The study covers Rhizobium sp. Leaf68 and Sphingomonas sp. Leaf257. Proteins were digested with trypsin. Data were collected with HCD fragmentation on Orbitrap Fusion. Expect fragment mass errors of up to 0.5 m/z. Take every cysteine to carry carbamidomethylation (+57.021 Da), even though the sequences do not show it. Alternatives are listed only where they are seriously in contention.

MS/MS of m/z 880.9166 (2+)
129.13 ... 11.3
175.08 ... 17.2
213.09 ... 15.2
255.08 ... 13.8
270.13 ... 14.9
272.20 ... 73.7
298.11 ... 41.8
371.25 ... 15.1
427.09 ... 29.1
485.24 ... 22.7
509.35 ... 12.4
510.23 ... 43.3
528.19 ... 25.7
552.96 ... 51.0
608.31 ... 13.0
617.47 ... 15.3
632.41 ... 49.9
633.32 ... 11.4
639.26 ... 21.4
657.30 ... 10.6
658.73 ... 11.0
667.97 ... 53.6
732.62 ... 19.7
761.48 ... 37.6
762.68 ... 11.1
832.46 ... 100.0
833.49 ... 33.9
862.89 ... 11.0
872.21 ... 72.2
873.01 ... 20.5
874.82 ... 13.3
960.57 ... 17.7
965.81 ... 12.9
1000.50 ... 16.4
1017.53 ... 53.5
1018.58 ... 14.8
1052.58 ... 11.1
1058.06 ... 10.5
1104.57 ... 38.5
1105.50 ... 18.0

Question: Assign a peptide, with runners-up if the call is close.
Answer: (-17.03)-QWETESGKAEFNVPR
Assignment confidence: confident, 99%

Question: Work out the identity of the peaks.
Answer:
  175.08 y1
  255.08 y2-NH3
  270.13 a2
  272.20 y2
  298.11 b2
  371.25 y3
  427.09 b3
  485.24 y4
  509.35 y9++
  510.23 b4-H2O
  528.19 b4
  552.96 y10++
  608.31 y11-H2O++
  617.47 y11++
  632.41 y5
  633.32 y5 M+1
  639.26 b5-H2O
  657.30 b5
  667.97 y12++
  732.62 y13++
  761.48 y6
  762.68 y6 M+1
  832.46 y7
  833.49 y7 M+1
  872.21 precursor-H2O++
  960.57 y8
  1000.50 b9 or y9-NH3
  1017.53 y9
  1018.58 y9 M+1
  1104.57 y10
  1105.50 y10 M+1

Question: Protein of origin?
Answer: Formate dehydrogenase (NS319_02795, A0A147I5G5, Sphingomonas sanguinis), residues 619 to 633; it is shared, with other genes numbering 2.

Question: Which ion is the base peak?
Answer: Ion: y7. m/z: 832.46. Corresponds to the last 7 residues (AEFNVPR), charge 1+.

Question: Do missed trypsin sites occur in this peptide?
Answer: The missed-cleavage count is 1, with no cut after K8.

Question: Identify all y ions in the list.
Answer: y1, y2, y3, y4, y5, y6, y7, y8, y9, y10, y11, y12 and y13.